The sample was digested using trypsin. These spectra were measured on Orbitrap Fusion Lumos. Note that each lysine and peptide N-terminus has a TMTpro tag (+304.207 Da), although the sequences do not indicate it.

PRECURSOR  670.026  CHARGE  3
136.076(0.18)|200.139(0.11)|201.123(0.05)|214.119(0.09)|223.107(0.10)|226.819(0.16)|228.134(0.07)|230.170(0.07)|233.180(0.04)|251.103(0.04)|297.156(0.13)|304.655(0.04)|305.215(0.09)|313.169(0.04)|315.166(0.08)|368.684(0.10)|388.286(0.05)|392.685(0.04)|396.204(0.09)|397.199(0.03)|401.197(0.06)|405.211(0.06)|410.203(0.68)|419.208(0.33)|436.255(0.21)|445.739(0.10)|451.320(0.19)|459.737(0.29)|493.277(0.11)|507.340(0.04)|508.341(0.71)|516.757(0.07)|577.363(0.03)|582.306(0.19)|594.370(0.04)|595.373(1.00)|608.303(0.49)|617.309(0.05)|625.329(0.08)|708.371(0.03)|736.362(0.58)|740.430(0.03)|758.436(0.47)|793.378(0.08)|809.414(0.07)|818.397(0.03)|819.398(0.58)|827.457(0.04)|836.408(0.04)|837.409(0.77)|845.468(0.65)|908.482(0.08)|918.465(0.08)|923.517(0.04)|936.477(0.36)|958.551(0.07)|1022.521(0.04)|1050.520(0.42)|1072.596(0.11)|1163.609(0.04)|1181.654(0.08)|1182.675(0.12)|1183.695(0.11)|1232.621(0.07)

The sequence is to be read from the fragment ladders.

Precursor m/z 670.026, charge 3+, neutral mass 2007.056 Da.

From a start of water plus a proton (19.018), the y ions read from the C-terminal end:
y1 451.320: +432.302 = K(+304.21)
y2 508.341: +57.021 = G
y3 595.373: +87.032 = S
y4 758.436: +163.063 = Y
y5 845.468: +87.032 = S
y6 958.551: +113.083 = L/I
y7 1072.596: +114.045 = N
From the end of the y ladder to the whole peptide (MH+): 935.47 = a gap (residues unknown)

Here is the b series, read from the N-terminus and starting from a proton (1.007):
b1 436.255: +435.248 = M with the terminal +304.21
b2 493.277: +57.022 = G
b3 608.303: +115.026 = D
b4 736.362: +128.059 = Q
b5 837.409: +101.047 = T
b6 936.477: +99.068 = V
b7 1050.520: +114.043 = N
b8 1163.609: +113.089 = L/I

Matched peptide: MGDQTVNISYSGK. Calculated mass: 2007.059 Da. The steps do not tell L from I, so the letters chosen there are not shown by the ladders.

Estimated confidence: very strong
Peak assignments:
- 595.373: y3
- 837.409: b5
- 508.341: y2
- 845.468: y5
- 736.362: b4
- 819.398: b5-H2O
- 608.303: b3
- 758.436: y4
- 1050.520: b7
- 936.477: b6
- 436.255: b1
- 451.320: y1
- 136.076: immonium Y
- 297.156: int(TVN-H2O)
- 493.277: b2
- 1072.596: y7
- 200.139: int(NI-CO)
- 223.107: int(SY-CO)
- 305.215: tag ion
- 214.119: int(VN)
- 918.465: b6-H2O
- 315.166: int(TVN)
- 908.482: a6
- 228.134: int(NI)
- 809.414: a5
- 958.551: y6
- 1232.621: b9-H2O
- 201.123: int(TV)
- 1022.521: a7
- 251.103: int(SY)
- 827.457: y5-H2O
- 1163.609: b8
- 708.371: a4
- 577.363: y3-H2O
- 740.430: y4-H2O